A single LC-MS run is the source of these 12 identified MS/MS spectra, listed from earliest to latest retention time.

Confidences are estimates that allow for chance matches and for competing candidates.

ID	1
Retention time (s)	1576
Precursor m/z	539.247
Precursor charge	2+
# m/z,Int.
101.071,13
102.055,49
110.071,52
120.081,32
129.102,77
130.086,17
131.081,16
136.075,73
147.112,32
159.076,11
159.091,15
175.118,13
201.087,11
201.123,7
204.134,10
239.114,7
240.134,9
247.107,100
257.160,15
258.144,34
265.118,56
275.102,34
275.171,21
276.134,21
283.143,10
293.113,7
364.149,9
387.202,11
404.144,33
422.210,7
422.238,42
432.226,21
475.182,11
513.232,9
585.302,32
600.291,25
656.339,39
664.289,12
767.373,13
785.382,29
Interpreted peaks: 147.112 is y1 | 275.171 is y2 | 422.238 is y3 | 585.302 is y4 | 656.339 is y5 | 785.382 is y6 | 293.113 is b2 | 129.102 is y1-18 | 130.086 is y1-17 | 257.160 is y2-18 | 258.144 is y2-17 | 767.373 is y6-18 | 275.102 is b2-18 | 404.144 is b3-18 | 475.182 is b4-18 | 102.055 is a1 | 265.118 is a2 | 201.087 is internal-EA | 276.134 is internal-FQ | 364.149 is internal-YEA | 101.071 is immonium Q | 120.081 is immonium F | 136.075 is immonium Y
Matches:
* EYEAYFQK (prob. 99%)
Bond coverage: 6 of 7

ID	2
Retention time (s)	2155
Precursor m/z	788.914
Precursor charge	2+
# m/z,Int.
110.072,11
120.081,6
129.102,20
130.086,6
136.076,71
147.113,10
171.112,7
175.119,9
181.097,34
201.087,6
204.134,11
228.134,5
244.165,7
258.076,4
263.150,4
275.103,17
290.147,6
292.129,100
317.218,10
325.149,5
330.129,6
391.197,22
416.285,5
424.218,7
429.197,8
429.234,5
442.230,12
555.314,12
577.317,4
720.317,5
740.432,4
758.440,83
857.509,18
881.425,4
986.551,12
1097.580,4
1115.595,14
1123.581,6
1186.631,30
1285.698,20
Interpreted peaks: 147.113 is y1 | 204.134 is y2 | 317.218 is y3 | 416.285 is y4 | 758.440 is y8 | 857.509 is y9 | 986.551 is y10 | 1115.595 is y11 | 1186.631 is y12 | 1285.698 is y13 | 292.129 is b2 | 391.197 is b3 | 720.317 is b6 | 129.102 is y1-18 | 130.086 is y1-17 | 740.432 is y8-18 | 1097.580 is y11-18 | 275.103 is b2-17 | 171.112 is internal-VA | 201.087 is internal-AE | 228.134 is internal-QV | 330.129 is internal-AEE | 429.197 is internal-VAEE | 442.230 is internal-PSGTV | 555.314 is internal-PSGTVI | 136.076 is immonium Y
Matches:
* YQVAEEVPSGTVIGK (prob. 99%)
Bond coverage: 10 of 14

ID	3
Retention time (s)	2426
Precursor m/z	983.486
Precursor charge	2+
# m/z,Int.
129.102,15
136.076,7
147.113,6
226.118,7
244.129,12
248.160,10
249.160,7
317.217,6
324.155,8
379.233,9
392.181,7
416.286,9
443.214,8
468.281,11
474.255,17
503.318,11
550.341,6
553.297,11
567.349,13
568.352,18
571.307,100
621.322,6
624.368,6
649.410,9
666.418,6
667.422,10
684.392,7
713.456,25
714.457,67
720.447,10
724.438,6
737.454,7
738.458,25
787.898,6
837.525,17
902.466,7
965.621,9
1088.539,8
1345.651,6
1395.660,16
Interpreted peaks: 147.113 is y1 | 248.160 is y2 | 474.255 is y4 | 571.307 is y5 | 684.392 is y6 | 902.466 is y8 | 1088.539 is y9 | 1345.651 is y11 | 787.898 is y13^2 | 392.181 is b3 | 621.322 is b5 | 1395.660 is b11 | 129.102 is y1-18 | 553.297 is y5-18 | 249.160 is a2 | 244.129 is internal-DK | 324.155 is internal-PPE | 136.076 is immonium Y
Matches:
* YLDKTEQWSMLPPETK (prob. 99%)
Bond coverage: 9 of 15

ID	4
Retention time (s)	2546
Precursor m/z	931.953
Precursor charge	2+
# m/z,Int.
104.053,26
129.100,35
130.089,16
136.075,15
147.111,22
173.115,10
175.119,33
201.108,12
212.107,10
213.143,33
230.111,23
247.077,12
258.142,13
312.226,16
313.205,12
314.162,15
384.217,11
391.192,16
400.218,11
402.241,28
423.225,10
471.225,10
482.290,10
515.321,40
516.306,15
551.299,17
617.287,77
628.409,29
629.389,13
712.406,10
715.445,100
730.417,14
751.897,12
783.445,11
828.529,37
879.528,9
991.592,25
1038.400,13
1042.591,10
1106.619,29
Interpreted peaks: 147.111 is y1 | 879.528 is y7 | 1042.591 is y8 | 751.897 is y12^2 | 247.077 is b2 | 129.100 is y1-18 | 104.053 is immonium M | 136.075 is immonium Y
Matches:
* MDNPDTFYSLKYQIK (prob. 90%)
Bond coverage: 5 of 14

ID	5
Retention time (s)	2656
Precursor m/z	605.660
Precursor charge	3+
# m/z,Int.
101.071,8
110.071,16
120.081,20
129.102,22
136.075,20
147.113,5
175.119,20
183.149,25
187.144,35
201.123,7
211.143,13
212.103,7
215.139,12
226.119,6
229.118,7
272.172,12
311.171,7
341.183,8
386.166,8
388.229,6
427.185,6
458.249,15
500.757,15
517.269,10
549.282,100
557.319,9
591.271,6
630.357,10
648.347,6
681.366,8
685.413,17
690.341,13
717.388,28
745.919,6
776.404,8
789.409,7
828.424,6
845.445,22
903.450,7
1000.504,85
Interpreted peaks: 175.119 is y1 | 388.229 is y3 | 517.269 is y4 | 630.357 is y5 | 717.388 is y6 | 845.445 is y7 | 215.139 is b2 | 828.424 is y7-17 | 341.183 is b4-18 | 187.144 is a2 | 386.166 is internal-PSSN | 101.071 is immonium Q
Matches:
* TISGIPSSNIQSLEVNR (prob. 90%)
Bond coverage: 7 of 16

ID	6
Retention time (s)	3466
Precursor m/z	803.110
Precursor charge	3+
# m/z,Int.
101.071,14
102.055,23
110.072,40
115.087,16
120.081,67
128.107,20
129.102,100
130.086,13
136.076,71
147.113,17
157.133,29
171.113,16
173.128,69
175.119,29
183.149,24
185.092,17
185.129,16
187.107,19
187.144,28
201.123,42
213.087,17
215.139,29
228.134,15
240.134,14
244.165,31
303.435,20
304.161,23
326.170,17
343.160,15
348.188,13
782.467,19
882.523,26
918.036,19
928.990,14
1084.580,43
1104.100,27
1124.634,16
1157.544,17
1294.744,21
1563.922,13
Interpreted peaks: 147.113 is y1 | 348.188 is y3 | 1124.634 is y10 | 1294.744 is y12 | 1563.922 is y15 | 782.467 is y15^2 | 882.523 is y17^2 | 918.036 is y18^2 | 1104.100 is y22^2 | 201.123 is b2 | 129.102 is y1-18 | 130.086 is y1-17 | 240.134 is b3-18 | 173.128 is a2 | 102.055 is immonium E | 110.072 is immonium H
Matches:
* VTGDAEATVGLVAVDKAVHILNSK (prob. 90%)
Bond coverage: 8 of 23

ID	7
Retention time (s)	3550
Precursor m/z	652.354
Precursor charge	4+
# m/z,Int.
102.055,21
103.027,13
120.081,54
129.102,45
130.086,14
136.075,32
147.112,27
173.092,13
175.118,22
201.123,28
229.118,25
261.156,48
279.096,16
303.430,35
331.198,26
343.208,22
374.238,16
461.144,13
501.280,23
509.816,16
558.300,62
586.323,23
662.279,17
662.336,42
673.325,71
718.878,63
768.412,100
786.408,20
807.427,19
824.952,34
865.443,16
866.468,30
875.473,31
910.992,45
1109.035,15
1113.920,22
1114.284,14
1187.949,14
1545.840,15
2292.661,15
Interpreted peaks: 175.118 is y1 | 343.208 is y3 | 501.280 is y5 | 558.300 is y6 | 673.325 is y7 | 786.408 is y8 | 662.336 is b11^2 | 718.878 is b12^2 | 768.412 is b13^2 | 824.952 is b14^2 | 875.473 is b15^2 | 910.992 is b16^2 | 866.468 is b15-18^2 | 173.092 is internal-TA | 201.123 is internal-LD-28 | 229.118 is internal-LD | 102.055 is immonium E
Matches:
* ALDREREPDLQLVLTALDGGTPAR (prob. 90%)
Bond coverage: 11 of 23

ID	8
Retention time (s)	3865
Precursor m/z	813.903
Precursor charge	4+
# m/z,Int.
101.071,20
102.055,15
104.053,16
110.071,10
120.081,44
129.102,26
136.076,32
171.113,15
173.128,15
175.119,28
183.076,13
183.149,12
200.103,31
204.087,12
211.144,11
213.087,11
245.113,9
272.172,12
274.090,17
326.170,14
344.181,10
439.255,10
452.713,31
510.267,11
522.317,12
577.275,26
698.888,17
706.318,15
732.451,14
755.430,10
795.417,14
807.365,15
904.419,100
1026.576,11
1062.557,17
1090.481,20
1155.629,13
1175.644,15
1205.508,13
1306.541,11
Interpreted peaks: 175.119 is y1 | 577.275 is y5 | 706.318 is y6 | 807.365 is y7 | 904.419 is y8 | 452.713 is y8^2 | 1090.481 is y10 | 1205.508 is y11 | 200.103 is b2 | 795.417 is b15^2 | 183.076 is b2-17 | 510.267 is b5-18 | 183.149 is internal-LP-28 | 211.144 is internal-LP | 101.071 is immonium Q | 102.055 is immonium E | 104.053 is immonium M | 110.071 is immonium H
Matches:
* AQQSLPELSNHASILIMLTDGEPTEGVMDR (prob. 90%)
Bond coverage: 9 of 29

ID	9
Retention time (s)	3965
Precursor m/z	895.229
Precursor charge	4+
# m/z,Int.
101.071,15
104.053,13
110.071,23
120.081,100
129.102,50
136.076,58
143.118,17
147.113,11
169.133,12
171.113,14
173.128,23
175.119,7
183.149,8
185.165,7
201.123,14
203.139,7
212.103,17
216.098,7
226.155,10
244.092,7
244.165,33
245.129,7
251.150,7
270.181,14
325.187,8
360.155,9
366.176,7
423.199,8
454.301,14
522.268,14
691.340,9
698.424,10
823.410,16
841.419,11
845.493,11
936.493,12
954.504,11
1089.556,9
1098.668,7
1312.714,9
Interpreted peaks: 147.113 is y1 | 244.165 is y2 | 454.301 is y4 | 698.424 is y6 | 845.493 is y7 | 1089.556 is y9 | 1312.714 is y22^2 | 366.176 is b3 | 423.199 is b4 | 212.103 is b4^2 | 522.268 is b5 | 841.419 is b8 | 954.504 is b9 | 129.102 is y1-18 | 226.155 is y2-18 | 823.410 is b8-18 | 936.493 is b9-18 | 201.123 is a2 | 245.129 is internal-FP | 251.150 is internal-LH | 325.187 is internal-LPN | 360.155 is internal-DFP | 101.071 is immonium Q | 110.071 is immonium H | 120.081 is immonium F
Matches:
* IDHGVFATLPNLLQLHLQHNNLEDFPFPLPK (prob. 90%)
Bond coverage: 11 of 30

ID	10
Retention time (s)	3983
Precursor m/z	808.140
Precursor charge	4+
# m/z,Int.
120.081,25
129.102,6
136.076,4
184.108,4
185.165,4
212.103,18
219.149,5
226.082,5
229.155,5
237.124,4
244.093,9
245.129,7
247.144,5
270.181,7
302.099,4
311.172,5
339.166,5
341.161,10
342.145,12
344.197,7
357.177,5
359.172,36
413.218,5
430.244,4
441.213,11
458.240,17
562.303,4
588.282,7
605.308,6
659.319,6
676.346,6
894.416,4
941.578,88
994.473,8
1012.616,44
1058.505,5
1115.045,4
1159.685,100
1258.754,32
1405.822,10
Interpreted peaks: 894.416 is y14^2 | 994.473 is y16^2 | 1058.505 is y17^2 | 1115.045 is y18^2 | 244.093 is b2 | 357.177 is b3 | 129.102 is y1-18 | 226.082 is b2-18 | 339.166 is b3-18 | 136.076 is immonium Y
Matches:
* ENIVLDEGMLQSLMELPERYHYGMYAK (prob. 90%)
Bond coverage: 6 of 26
Apparently also in the isolation window: NPFVFAPTLLTVAAR (2+, m/z 808.97): 212.103 is b2 | 359.172 is b3 | 458.240 is b4 | 605.308 is b5 | 676.346 is b6 | 941.578 is y9 | 1012.616 is y10 | 1159.685 is y11 | 1258.754 is y12 | 1405.822 is y13

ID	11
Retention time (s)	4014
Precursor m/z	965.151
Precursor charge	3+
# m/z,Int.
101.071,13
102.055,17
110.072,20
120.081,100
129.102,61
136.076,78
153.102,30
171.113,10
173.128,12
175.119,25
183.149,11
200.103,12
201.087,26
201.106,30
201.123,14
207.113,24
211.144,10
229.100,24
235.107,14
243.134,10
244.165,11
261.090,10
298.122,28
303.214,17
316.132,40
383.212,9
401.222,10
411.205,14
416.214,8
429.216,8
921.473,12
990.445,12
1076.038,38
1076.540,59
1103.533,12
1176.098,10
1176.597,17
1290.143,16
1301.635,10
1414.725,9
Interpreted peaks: 175.119 is y1 | 303.214 is y2 | 990.445 is y9 | 1103.533 is y10 | 261.090 is b2 | 1301.635 is b11 | 1414.725 is b12 | 101.071 is immonium Q | 102.055 is immonium E | 120.081 is immonium F
Matches:
* MELSDEVREVLLQTFLDDTSPGDKR (prob. 90%)
Bond coverage: 7 of 24

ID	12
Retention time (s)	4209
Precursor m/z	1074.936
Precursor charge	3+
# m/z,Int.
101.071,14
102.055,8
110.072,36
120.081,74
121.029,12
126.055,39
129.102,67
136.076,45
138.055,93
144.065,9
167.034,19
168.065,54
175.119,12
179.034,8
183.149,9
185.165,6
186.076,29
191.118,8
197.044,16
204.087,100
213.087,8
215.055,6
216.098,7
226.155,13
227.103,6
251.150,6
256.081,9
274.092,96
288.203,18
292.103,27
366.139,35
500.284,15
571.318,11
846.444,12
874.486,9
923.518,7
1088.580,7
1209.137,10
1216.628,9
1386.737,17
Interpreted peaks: 175.119 is y1 | 288.203 is y2 | 500.284 is y4 | 571.318 is y5 | 846.444 is y7 | 1088.580 is y9 | 1216.628 is y10 | 1386.737 is y12 | 251.150 is b2 | 101.071 is immonium Q | 102.055 is immonium E | 110.072 is immonium H | 120.081 is immonium F | 136.076 is immonium Y
Matches:
* LHLKYQLDLVATLSQLGLQELFQAPDLR (prob. 90%)
Bond coverage: 9 of 27

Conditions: Protein digestion was performed with trypsin. The experiment used Q Exactive HF-X as its mass spectrometer.